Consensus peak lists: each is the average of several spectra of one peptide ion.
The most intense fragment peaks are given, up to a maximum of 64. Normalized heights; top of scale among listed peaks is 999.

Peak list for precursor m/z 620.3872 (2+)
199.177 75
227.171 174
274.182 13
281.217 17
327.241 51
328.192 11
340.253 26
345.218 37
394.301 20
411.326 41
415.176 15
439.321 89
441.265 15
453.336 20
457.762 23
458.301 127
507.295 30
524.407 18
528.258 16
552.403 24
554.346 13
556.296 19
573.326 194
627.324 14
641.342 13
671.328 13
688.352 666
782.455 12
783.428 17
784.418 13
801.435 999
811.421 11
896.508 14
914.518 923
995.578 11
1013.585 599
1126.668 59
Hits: {"LLVLLDDLAVR": "99%"}
Modified residues: none | Molecular formula: C57H102N14O16 | Theoretical neutral mass: 1238.7598 Da | Cleavages seen: 9 of 10
Fragment assignments: 199.177 a2 | 227.171 b2 | 274.182 y2 | 328.192 y3-17 | 345.218 y3 | 411.326 a4 | 415.176 internal DDLA | 439.321 b4 | 441.265 internal VLLD | 457.762 y8^2 | 458.301 y4 | 507.295 y9^2 | 524.407 a5 | 552.403 b5 | 556.296 y5-17 | 573.326 y5 | 671.328 y6-17 | 688.352 y6 | 782.455 b7 | 783.428 y7-18 | 784.418 y7-18+i | 801.435 y7 | 896.508 y8-18 | 914.518 y8 | 995.578 y9-18 | 1013.585 y9 | 1126.668 y10

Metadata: This one is from Zea mays. Tandem mass spectra were obtained by CID.